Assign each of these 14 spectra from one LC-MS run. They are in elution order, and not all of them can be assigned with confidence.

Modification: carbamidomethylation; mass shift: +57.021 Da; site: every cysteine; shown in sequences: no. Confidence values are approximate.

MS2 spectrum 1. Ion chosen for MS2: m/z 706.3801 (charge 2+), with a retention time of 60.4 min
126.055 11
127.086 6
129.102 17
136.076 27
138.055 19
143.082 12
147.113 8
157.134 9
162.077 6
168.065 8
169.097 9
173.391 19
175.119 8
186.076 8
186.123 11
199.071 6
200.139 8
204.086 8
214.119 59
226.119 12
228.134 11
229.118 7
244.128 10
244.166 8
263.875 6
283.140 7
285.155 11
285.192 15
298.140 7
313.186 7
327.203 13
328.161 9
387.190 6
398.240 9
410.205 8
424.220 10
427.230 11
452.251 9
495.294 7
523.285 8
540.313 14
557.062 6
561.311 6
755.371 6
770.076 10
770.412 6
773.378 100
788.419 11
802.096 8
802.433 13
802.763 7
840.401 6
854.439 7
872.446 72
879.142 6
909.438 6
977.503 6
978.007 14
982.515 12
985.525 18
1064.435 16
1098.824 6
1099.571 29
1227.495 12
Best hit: AAAVNIVPNS(fo)TGAAK - 0.50; or AAAVNIVPNST(fo)GAAK - 0.30
Assigned peaks (best match): 147.11 (y1 +K) | 773.38 (y8) | 387.19 (y8++) | 872.45 (y9 +V) | 985.53 (y10 +I) | 1099.57 (y11 +N) | 143.08 (b2 +AA) | 214.12 (b3 +A) | 313.19 (b4 +V) | 427.23 (b5 +N) | 540.31 (b6 +I) | 129.10 (y1-H2O) | 200.14 (y2-H2O) | 755.37 (y8-H2O) | 854.44 (y9-H2O) | 410.21 (b5-NH3) | 523.29 (b6-NH3) | 186.12 (a3) | 285.19 (a4) | 228.13 (int. NI) | 285.16 (int. AVN) | 327.20 (int. VNI) | 398.24 (int. AVNI)

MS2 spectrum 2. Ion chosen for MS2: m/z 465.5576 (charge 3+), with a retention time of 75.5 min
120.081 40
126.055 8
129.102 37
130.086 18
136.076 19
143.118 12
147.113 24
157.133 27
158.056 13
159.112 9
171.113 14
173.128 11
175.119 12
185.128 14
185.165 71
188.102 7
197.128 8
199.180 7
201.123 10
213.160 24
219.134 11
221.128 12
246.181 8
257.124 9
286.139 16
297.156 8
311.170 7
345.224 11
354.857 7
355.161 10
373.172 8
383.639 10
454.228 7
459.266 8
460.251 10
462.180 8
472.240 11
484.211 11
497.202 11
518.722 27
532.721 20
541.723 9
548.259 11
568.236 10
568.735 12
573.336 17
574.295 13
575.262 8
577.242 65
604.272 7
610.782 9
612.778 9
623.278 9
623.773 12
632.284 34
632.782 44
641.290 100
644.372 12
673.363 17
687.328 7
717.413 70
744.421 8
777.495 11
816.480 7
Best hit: LGENNAELNALAK, carrying a calcium ion in place of two protons (+37.947 Da) at an undetermined site - 0.40
Assigned peaks: 147.11 (y1 +K) | 548.26 (y10++) | 612.78 (y11++ +E) | 641.29 (y12++ +G) | 171.11 (b2 +LG) | 129.10 (y1-H2O) | 130.09 (y1-NH3) | 201.12 (y2-NH3) | 604.27 (y11-NH3++) | 632.28 (y12-H2O++) | 632.78 (y12-NH3++) | 143.12 (a2)

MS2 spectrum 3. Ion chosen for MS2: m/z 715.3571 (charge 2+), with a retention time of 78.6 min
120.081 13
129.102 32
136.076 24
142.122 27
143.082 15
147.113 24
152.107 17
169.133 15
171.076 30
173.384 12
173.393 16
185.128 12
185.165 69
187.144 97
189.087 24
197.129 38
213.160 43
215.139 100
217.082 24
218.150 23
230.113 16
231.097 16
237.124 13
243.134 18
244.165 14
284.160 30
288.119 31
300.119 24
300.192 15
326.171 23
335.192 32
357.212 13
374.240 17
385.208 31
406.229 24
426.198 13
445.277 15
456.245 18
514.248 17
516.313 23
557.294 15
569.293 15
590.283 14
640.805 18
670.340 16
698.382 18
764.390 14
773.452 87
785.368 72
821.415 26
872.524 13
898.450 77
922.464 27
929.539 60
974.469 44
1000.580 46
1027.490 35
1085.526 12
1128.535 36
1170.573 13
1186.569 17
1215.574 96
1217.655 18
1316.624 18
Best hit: LTSTELS(fo)TYASTK - 0.85
Assigned peaks: 147.11 (y1 +K) | 335.19 (y3 +ST) | 406.23 (y4 +A) | 569.29 (y5 +Y) | 670.34 (y6 +T) | 785.37 (y7 +S(fo)) | 898.45 (y8 +L) | 1027.49 (y9 +E) | 514.25 (y9++) | 1128.54 (y10 +T) | 1215.57 (y11 +S) | 1316.62 (y12 +T) | 215.14 (b2 +LT) | 129.10 (y1-H2O) | 197.13 (b2-H2O) | 284.16 (b3-H2O) | 385.21 (b4-H2O) | 187.14 (a2) | 171.08 (int. TS-H2O) | 189.09 (int. TS) | 217.08 (int. S(fo)T) | 231.10 (int. TE) | 243.13 (int. EL) | 136.08 (Y immonium)

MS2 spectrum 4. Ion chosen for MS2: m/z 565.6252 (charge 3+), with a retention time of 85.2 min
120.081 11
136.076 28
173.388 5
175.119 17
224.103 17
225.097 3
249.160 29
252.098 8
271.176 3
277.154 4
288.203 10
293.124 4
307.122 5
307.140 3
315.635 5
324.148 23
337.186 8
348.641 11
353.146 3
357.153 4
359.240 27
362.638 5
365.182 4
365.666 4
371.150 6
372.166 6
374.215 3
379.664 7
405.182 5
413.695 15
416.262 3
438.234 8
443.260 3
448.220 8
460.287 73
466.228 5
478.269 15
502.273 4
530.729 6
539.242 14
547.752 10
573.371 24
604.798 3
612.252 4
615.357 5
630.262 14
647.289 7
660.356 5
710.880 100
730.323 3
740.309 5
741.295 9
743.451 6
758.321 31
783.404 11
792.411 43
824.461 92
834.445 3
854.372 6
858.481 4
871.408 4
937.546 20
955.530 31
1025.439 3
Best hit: FSHSGNQLD(-h2o)GPITALR - 0.85
Assigned peaks: 175.12 (y1 +R) | 288.20 (y2 +L) | 359.24 (y3 +A) | 460.29 (y4 +T) | 573.37 (y5 +I) | 824.46 (y8 +D(-h2o)GP) | 937.55 (y9 +L) | 372.17 (b3 +FSH) | 630.26 (b6 +SGN) | 315.64 (b6++) | 758.32 (b7 +Q) | 379.66 (b7++) | 871.41 (b8 +L) | 1025.44 (b10 +D(-h2o)G) | 271.18 (y2-NH3) | 443.26 (y4-NH3) | 612.25 (b6-H2O) | 307.12 (b6-NH3++) | 740.31 (b7-H2O) | 741.30 (b7-NH3) | 371.15 (b7-NH3++) | 854.37 (b8-NH3) | 730.32 (a7) | 225.10 (int. SH) | 252.10 (int. D(-h2o)GP) | 365.18 (int. LD(-h2o)GP) | 120.08 (F immonium)

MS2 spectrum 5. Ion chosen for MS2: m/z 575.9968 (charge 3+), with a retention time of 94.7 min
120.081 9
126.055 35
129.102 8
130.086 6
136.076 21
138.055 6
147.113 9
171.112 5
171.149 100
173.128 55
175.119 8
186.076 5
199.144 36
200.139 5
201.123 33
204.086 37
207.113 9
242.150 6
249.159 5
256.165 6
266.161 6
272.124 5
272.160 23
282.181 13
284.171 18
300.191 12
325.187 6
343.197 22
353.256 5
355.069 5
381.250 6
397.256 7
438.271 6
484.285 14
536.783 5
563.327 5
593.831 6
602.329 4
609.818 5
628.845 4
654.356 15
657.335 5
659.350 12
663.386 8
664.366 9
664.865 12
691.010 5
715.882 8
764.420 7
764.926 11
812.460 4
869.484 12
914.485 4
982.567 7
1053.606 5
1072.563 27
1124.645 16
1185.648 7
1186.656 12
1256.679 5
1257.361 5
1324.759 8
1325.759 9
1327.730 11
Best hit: VVTVAALGTN(hexnac)ISIHK - 0.85
Assigned peaks: 147.11 (y1 +K) | 284.17 (y2 +H) | 397.26 (y3 +I) | 484.29 (y4 +S) | 914.49 (y6 +N(hexnac)I) | 1072.56 (y8 +GT) | 536.78 (y8++) | 1185.65 (y9 +L) | 1256.68 (y10 +A) | 628.85 (y10++) | 1327.73 (y11 +A) | 664.37 (y11++) | 764.42 (y13++ +TV) | 199.14 (b2 +VV) | 300.19 (b3 +T) | 129.10 (y1-H2O) | 130.09 (y1-NH3) | 266.16 (y2-H2O) | 282.18 (b3-H2O) | 381.25 (b4-H2O) | 171.15 (a2) | 242.15 (int. VAA) | 256.17 (int. AAL) | 272.16 (int. TVA) | 343.20 (int. TVAA) | 664.87 (y11++ iso1) | 764.93 (y13++ iso1)

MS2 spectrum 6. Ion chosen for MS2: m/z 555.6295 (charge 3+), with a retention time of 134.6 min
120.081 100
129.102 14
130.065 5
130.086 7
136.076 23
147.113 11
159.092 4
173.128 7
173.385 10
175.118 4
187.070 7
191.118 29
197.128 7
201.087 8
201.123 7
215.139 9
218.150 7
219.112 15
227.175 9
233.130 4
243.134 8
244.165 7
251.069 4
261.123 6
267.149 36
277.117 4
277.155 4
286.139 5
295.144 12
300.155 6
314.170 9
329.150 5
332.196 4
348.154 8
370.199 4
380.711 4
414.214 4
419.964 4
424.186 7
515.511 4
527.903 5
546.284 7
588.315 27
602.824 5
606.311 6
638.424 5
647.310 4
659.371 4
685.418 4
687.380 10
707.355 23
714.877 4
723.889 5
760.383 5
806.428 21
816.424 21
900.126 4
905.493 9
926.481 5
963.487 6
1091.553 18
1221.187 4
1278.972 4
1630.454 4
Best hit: FAELLGEVVTDS(fo)TKK - 0.50; or FAELLGEVVTDST(fo)KK - 0.35
Assigned peaks (best match): 147.11 (y1 +K) | 606.31 (y5) | 707.36 (y6 +T) | 806.43 (y7 +V) | 905.49 (y8 +V) | 1091.55 (y10 +GE) | 546.28 (y10++) | 602.82 (y11++ +L) | 659.37 (y12++ +L) | 723.89 (y13++ +E) | 219.11 (b2 +FA) | 348.15 (b3 +E) | 760.38 (b7) | 129.10 (y1-H2O) | 130.09 (y1-NH3) | 295.14 (y5-NH3++) | 714.88 (y13-H2O++) | 191.12 (a2) | 173.13 (int. VT-CO) | 187.07 (int. GE) | 201.09 (int. AE) | 201.12 (int. VT) | 215.14 (int. EL-CO) | 227.18 (int. LL) | 243.13 (int. EL) | 286.14 (int. GEV) | 300.16 (int. LGE) | 314.17 (int. AEL) | 120.08 (F immonium)

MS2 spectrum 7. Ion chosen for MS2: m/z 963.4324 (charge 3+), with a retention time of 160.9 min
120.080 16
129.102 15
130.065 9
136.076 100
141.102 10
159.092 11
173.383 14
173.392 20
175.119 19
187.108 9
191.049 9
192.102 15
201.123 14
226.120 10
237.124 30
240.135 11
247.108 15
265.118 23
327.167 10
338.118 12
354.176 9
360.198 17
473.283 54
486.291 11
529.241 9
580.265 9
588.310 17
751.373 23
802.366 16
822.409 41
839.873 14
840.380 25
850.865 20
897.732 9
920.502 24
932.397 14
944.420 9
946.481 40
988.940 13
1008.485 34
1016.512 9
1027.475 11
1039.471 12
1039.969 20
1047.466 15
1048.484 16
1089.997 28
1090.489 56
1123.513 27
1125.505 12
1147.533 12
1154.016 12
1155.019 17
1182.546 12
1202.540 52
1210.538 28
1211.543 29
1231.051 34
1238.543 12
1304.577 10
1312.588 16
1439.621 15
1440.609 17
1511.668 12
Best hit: no reliable match

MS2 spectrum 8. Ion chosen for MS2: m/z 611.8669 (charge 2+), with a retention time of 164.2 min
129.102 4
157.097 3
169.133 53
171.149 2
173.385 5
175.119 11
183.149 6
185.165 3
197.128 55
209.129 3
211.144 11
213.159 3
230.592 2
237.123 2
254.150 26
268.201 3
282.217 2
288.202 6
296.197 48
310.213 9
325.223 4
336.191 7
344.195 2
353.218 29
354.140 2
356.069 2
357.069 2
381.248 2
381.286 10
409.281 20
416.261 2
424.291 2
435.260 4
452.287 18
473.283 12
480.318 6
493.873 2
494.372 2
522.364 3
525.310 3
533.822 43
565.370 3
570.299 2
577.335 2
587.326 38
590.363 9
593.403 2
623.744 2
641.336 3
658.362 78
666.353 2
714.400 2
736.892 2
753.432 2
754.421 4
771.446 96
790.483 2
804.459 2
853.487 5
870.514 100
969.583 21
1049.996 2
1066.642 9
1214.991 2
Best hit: (carb)-LPVVLANGQIR - 0.80
Assigned peaks: 175.12 (y1 +R) | 288.20 (y2 +I) | 416.26 (y3 +Q) | 473.28 (y4 +G) | 587.33 (y5 +N) | 658.36 (y6 +A) | 771.45 (y7 +L) | 870.51 (y8 +V) | 969.58 (y9 +V) | 1066.64 (y10 +P) | 533.82 (y10++) | 157.10 (b1 +(carb)-L) | 254.15 (b2 +P) | 353.22 (b3 +V) | 452.29 (b4 +V) | 565.37 (b5 +L) | 570.30 (y5-NH3) | 641.34 (y6-NH3) | 754.42 (y7-NH3) | 853.49 (y8-NH3) | 525.31 (y10-NH3++) | 129.10 (a1) | 325.22 (a3) | 424.29 (a4) | 169.13 (int. PV-CO) | 185.17 (int. VL-CO) | 197.13 (int. PV) | 213.16 (int. VL) | 296.20 (int. PVV) | 409.28 (int. PVVL) | 480.32 (int. PVVLA)

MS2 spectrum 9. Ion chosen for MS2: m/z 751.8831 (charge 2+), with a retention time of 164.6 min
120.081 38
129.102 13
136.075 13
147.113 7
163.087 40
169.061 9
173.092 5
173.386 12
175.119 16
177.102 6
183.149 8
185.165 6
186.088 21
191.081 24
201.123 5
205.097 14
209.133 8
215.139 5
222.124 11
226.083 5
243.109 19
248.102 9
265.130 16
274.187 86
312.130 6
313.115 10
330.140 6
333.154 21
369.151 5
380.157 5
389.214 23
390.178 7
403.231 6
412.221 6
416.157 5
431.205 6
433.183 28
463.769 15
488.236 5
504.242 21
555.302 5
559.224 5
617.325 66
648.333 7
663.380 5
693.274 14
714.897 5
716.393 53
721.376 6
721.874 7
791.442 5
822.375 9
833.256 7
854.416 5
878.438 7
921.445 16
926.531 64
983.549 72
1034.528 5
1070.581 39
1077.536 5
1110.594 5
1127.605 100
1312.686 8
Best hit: (carb)-FGQGSGPIVLDDVR - 0.85
Assigned peaks: 175.12 (y1 +R) | 274.19 (y2 +V) | 389.21 (y3 +D) | 504.24 (y4 +D) | 617.33 (y5 +L) | 716.39 (y6 +V) | 926.53 (y8 +PI) | 463.77 (y8++) | 983.55 (y9 +G) | 1070.58 (y10 +S) | 1127.61 (y11 +G) | 1312.69 (y13 +GQ) | 191.08 (b1 +(carb)-F) | 248.10 (b2 +G) | 433.18 (b4 +QG) | 555.30 (y11-H2O++) | 648.33 (y13-NH3++) | 416.16 (b4-NH3) | 559.22 (b6-H2O) | 163.09 (a1) | 186.09 (int. GQ) | 243.11 (int. GQG) | 330.14 (int. GQGS) | 120.08 (F immonium)

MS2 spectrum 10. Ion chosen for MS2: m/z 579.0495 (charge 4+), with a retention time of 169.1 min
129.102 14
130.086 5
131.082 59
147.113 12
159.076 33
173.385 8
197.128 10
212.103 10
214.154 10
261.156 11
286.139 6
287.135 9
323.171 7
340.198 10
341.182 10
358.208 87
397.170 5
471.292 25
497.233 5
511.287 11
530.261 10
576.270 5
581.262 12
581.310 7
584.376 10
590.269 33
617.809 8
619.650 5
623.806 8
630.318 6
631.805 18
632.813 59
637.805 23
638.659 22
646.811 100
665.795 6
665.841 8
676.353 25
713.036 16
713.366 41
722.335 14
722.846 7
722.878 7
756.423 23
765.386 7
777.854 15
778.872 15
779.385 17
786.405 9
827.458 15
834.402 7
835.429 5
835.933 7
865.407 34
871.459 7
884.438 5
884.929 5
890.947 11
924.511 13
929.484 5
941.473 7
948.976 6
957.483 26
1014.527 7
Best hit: not identified

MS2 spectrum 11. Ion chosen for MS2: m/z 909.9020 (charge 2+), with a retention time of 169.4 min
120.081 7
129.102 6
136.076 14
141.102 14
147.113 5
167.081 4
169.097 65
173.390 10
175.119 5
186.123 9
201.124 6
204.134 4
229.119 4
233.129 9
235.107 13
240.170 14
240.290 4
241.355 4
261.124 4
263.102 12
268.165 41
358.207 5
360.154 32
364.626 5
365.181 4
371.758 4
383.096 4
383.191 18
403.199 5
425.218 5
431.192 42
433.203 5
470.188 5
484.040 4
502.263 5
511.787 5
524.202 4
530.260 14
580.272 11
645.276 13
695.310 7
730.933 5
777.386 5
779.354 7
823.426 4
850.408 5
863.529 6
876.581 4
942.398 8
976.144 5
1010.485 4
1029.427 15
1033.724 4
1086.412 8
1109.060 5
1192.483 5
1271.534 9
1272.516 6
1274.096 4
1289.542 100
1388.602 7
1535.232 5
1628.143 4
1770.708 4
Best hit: DFPAVPYSGW(kyn)DFNDGK - 0.85
Assigned peaks: 147.11 (y1 +K) | 204.13 (y2 +G) | 433.20 (y4 +ND) | 580.27 (y5 +F) | 942.40 (y8 +GW(kyn)D) | 1029.43 (y9 +S) | 1192.48 (y10 +Y) | 1289.54 (y11 +P) | 645.28 (y11++) | 1388.60 (y12 +V) | 263.10 (b2 +DF) | 360.15 (b3 +P) | 431.19 (b4 +A) | 530.26 (b5 +V) | 129.10 (y1-H2O) | 186.12 (y2-H2O) | 1271.53 (y11-H2O) | 1272.52 (y11-NH3) | 235.11 (a2) | 403.20 (a4) | 502.26 (a5) | 141.10 (int. PA-CO) | 169.10 (int. PA) | 233.13 (int. PY-CO) | 261.12 (int. PY) | 268.17 (int. PAV) | 120.08 (F immonium) | 136.08 (Y immonium)

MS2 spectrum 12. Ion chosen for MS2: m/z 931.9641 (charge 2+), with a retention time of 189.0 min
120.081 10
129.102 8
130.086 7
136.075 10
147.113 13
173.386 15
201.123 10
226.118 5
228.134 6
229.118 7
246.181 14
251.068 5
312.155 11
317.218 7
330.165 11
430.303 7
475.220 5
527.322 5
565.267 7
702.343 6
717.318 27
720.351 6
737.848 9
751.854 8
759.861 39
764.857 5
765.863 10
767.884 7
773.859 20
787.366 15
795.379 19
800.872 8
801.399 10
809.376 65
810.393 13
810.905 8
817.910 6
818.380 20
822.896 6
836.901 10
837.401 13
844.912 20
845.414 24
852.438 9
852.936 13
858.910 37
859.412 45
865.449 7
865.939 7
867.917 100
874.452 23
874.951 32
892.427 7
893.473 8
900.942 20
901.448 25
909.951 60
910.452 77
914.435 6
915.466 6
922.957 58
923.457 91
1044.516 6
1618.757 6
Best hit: DLTYQVVLGEYNLAVK and a calcium ion in place of two protons (+37.947 Da), position not fixed by the fragments - 0.75
Assigned peaks: 147.11 (y1 +K) | 246.18 (y2 +V) | 317.22 (y3 +A) | 430.30 (y4 +L) | 817.91 (y14++) | 874.45 (y15++ +L) | 229.12 (b2 +DL) | 330.17 (b3 +T) | 720.35 (b6 +YQV) | 129.10 (y1-H2O) | 130.09 (y1-NH3) | 527.32 (y5-NH3) | 865.45 (y15-H2O++) | 865.94 (y15-NH3++) | 312.16 (b3-H2O) | 475.22 (b4-H2O) | 702.34 (b6-H2O) | 201.12 (a2) | 922.96 (p-H2O++) | 923.46 (p-NH3++) | 136.08 (Y immonium) | 874.95 (y15++ iso1)

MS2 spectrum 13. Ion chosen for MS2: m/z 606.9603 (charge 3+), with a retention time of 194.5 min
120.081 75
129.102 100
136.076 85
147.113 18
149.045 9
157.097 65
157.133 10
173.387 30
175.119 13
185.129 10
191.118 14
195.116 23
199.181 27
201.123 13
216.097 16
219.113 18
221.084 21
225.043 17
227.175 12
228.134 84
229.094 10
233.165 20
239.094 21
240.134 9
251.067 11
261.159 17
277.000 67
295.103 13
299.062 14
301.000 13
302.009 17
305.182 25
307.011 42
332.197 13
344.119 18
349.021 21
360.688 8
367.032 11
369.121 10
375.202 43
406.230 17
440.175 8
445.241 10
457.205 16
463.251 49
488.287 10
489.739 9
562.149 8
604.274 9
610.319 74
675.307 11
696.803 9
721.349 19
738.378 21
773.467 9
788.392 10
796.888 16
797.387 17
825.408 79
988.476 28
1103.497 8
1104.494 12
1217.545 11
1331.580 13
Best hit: (carb)-LAFLNNDYSQFGTGTK - 0.90
Assigned peaks: 147.11 (y1 +K) | 305.18 (y3 +GT) | 406.23 (y4 +T) | 463.25 (y5 +G) | 610.32 (y6 +F) | 738.38 (y7 +Q) | 825.41 (y8 +S) | 988.48 (y9 +Y) | 1103.50 (y10 +D) | 1217.55 (y11 +N) | 1331.58 (y12 +N) | 157.10 (b1 +(carb)-L) | 228.13 (b2 +A) | 375.20 (b3 +F) | 488.29 (b4 +L) | 445.24 (y5-H2O) | 721.35 (y7-NH3) | 360.69 (y7-H2O++) | 129.10 (a1) | 191.12 (int. AF-CO) | 216.10 (int. SQ) | 219.11 (int. AF) | 229.09 (int. NN) | 233.17 (int. FL-CO) | 261.16 (int. FL) | 332.20 (int. AFL) | 344.12 (int. NND) | 457.21 (int. LNND) | 120.08 (F immonium) | 136.08 (Y immonium)

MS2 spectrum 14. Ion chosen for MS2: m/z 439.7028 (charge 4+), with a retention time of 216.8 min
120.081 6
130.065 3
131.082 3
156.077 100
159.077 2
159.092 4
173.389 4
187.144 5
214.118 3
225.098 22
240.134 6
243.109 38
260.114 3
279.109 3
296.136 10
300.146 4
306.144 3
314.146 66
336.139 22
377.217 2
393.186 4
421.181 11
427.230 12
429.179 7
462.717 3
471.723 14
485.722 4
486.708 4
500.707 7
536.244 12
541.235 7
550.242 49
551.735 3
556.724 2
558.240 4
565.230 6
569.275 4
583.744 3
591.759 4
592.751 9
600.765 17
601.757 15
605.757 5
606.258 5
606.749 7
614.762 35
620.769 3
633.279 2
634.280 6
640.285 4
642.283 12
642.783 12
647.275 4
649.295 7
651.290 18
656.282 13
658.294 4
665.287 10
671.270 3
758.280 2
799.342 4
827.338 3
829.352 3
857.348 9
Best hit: VSAFIDWIEETIASH plus a calcium ion in place of two protons (+37.947 Da), site not determined - 0.40
Assigned peaks: 156.08 (y1 +H) | 243.11 (y2 +S) | 314.15 (y3 +A) | 427.23 (y4 +I) | 214.12 (y4++) | 671.27 (b6) | 857.35 (b7 +W) | 225.10 (y2-H2O) | 296.14 (y3-H2O) | 240.13 (b3-H2O) | 829.35 (a7) | 131.08 (int. SA-CO) | 159.08 (int. SA) | 306.14 (int. SAF) | 120.08 (F immonium) | 159.09 (W immonium)

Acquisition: Fecal microbes isolated by differential centrifugation; triflic acid protein extraction, reduction, alkylation, trypsin digestion (or FP-probe streptavidin enrichment); C18 desalting; 4 h nano C18 gradient; Orbitrap Fusion DDA, MS1 120K, MS2 30K. Recorded for this sample: organism: human gut microbiota; material: fecal microbes (stool). Enzyme: trypsin. Instrument used: Orbitrap Fusion. Fragmentation used: HCD.